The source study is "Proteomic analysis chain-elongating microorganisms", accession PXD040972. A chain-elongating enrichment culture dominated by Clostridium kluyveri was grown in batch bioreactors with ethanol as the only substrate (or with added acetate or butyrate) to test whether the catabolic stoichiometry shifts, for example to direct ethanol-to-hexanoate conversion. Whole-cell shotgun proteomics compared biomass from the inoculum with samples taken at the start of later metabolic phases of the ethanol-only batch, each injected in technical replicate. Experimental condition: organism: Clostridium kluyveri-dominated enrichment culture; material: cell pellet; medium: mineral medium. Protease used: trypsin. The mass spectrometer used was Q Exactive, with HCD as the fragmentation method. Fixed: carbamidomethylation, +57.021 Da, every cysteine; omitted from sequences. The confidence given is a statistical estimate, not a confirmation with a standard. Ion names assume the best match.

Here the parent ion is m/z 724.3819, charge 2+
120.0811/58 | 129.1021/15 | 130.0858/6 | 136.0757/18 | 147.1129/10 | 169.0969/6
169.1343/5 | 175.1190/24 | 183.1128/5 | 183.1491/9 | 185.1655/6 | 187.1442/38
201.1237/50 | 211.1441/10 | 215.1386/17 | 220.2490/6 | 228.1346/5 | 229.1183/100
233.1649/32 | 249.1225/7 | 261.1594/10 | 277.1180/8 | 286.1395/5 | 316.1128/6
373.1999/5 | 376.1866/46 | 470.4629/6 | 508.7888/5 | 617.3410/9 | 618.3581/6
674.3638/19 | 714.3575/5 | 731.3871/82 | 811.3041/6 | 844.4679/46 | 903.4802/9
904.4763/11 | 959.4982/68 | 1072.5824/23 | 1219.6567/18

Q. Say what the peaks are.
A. imm(F) at 120.08, y1+ at 175.12, a2+ at 201.12, internal-IGG at 228.13, b2+ at 229.12, internal-FI-CO at 233.16, internal-EF-CO at 249.12, internal-FI at 261.16, internal-EF at 277.12, internal-DIG at 286.14, b3+ at 376.19, y5+ at 617.34, y6+ at 674.36, y7-NH3+ at 714.36, y7+ at 731.39, y8+ at 844.47, y9+ at 959.50, y10+ at 1072.58, y11+ at 1219.66

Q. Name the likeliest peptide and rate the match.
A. VEFIDIGGPTMIR, high, 99%